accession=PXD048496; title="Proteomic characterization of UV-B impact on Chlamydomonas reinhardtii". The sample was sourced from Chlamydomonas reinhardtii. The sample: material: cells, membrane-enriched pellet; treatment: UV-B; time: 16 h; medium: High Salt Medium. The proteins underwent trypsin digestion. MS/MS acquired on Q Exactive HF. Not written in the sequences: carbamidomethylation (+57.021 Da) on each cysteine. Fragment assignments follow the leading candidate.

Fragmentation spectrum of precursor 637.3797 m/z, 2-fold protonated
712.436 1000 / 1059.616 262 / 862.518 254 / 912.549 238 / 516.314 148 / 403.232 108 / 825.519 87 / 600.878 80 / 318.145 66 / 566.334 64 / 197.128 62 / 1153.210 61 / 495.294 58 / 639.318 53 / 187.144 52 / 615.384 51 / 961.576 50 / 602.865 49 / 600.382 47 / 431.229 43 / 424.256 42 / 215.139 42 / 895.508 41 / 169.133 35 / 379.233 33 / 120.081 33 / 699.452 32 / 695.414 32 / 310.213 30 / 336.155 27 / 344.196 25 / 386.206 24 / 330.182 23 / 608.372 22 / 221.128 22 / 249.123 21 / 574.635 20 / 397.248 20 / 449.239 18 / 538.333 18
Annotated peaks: y(4) 403.232, y(5) 516.314, y(6) 615.384, y(7) 712.436, y(8) 825.519, y(9) 912.549, y(10) 1059.616, b(2) 215.139, b(4) 449.239, y(4)-NH3 386.206, y(7)-NH3 695.414, b(2)-H2O 197.128, b(3)-H2O 344.196, b(4)-H2O 431.229, a(2) 187.144, internal-TF-CO 221.128, internal-TF 249.123, internal-LPV 310.213, internal-TFS-H2O 318.145, internal-TFS 336.155, internal-PVIN 424.256, internal-PVINA 495.294, imm F 120.081
Matches:
1. ITFSLPVINAAK, probability 99%
Molecular formula: C60H100N14O16; Theoretical neutral mass: 1272.7442 Da; Mass error: +0.5 ppm; Cleavages seen: 7 of 11; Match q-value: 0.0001; Protein match: 6-phosphogluconolactonase (CHLRE_01g034400v5, A0A2K3E6Y0); Position in protein: 291-302; Observed mass: 1272.745 Da